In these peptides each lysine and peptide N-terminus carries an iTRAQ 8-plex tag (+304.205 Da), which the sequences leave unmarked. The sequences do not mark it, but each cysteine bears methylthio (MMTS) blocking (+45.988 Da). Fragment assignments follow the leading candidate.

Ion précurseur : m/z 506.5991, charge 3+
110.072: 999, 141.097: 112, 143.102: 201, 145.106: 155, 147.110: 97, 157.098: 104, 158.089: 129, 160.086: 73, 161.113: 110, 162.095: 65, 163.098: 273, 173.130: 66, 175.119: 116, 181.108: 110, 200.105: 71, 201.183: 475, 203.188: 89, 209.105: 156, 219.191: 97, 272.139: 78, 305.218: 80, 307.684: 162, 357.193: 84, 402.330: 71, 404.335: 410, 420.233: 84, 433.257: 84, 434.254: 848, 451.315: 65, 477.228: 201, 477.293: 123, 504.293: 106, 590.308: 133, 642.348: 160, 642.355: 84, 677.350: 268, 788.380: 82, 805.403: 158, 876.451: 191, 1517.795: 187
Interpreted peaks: 175.119 (y1), 477.228 (y4), 590.308 (y5), 677.350 (y6), 805.403 (y7), 876.451 (y8), 434.254 (b1), 642.348 (b3), 357.193 (b4^2), 272.139 (y2-NH3), 788.380 (y7-NH3), 477.293 (a2), 181.108 (internal AH-CO), 200.105 (internal AQ), 209.105 (internal AH), 110.072 (imm H)
First choice: EAHAQSIGMNR
Conf.: secure, 99%
Close rivals: none
Modified residues: only the fixed ones | Bonds covered: 7 of 10 | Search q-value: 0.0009 | Organism: Homo sapiens | Observed mass: 1516.775 Da

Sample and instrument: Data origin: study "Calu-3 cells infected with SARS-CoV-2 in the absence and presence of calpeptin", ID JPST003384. The sample material stems from Homo sapiens. Recorded for this sample: strain: Calu-3; material: cells. Proteins were cut into peptides with trypsin. Data were collected on TripleTOF 5600.